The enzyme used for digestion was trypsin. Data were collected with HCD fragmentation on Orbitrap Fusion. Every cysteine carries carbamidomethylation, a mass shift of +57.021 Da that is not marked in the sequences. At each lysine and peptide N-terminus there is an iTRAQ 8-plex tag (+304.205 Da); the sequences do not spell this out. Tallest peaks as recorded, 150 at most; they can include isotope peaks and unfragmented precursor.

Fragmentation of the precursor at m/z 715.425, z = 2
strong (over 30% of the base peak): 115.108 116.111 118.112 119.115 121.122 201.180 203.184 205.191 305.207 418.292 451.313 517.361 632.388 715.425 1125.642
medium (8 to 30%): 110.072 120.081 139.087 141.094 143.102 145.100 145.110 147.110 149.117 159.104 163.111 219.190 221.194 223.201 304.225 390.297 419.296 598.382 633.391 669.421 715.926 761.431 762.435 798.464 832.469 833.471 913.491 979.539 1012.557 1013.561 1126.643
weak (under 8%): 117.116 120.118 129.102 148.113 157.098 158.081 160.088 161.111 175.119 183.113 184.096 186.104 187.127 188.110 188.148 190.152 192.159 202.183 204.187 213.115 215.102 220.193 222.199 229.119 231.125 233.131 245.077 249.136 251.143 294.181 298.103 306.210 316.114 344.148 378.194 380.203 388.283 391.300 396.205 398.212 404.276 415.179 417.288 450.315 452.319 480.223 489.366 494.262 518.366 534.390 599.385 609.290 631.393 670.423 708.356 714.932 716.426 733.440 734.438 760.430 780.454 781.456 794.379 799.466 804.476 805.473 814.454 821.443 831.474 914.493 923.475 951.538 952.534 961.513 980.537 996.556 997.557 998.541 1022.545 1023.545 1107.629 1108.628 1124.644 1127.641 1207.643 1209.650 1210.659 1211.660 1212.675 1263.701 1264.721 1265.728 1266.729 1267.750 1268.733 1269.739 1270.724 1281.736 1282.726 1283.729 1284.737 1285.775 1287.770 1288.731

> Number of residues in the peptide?
A total of 7 residues.

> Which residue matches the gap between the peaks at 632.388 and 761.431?
Gap of 129.043 observed, consistent with residue mass 129.043 for glutamate (E).

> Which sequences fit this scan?
1. LVDEAFK (near certain)

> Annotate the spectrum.
418.292 b1, 115.108 reporter ion, 121.122 reporter ion, 116.111 reporter ion, 118.112 reporter ion, 119.115 reporter ion, 632.388 b3, 451.313 y1, 715.425 precursor^2, 517.361 b2, 761.431 b4, 832.469 b5, 715.926 precursor^2 13C, 598.382 y2, 1012.557 y6, 390.297 a1, 913.491 y5, 798.464 y4, 633.391 b3 13C, 419.296 b1 13C, 669.421 y3, 979.539 b6, 833.471 b5 13C, 762.435 b4 13C, 1013.561 y6 13C, 733.440 a4, 780.454 y4-H2O, 489.366 a2, 980.537 b6 13C, 452.319 y1 13C, 914.493 y5 13C, 716.426 precursor^2 13C2, 316.114 internal DEA, 518.366 b2 13C, 799.466 y4 13C, 804.476 a5, 951.538 a6, 120.118 reporter ion, 599.385 y2 13C, 670.423 y3 13C, 952.534 a6 13C, 117.116 reporter ion, 415.179 internal VDEA, 814.454 b5-H2O, 805.473 a5 13C, 781.456 y4-H2O 13C, 391.300 a1 13C, 734.438 a4 13C, 298.103 internal DEA-H2O

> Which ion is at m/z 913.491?
m/z: 913.491 | Ion: y5 | Description: the last 5 residues (DEAFK), charge 1+

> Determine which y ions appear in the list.
y1, y2, y3, y4, y5 and y6.

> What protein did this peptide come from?
Myomesin-1 (MYOM1, A0A480KXA1), residues 1411 to 1417; the same sequence is also encoded elsewhere (other genes: 4).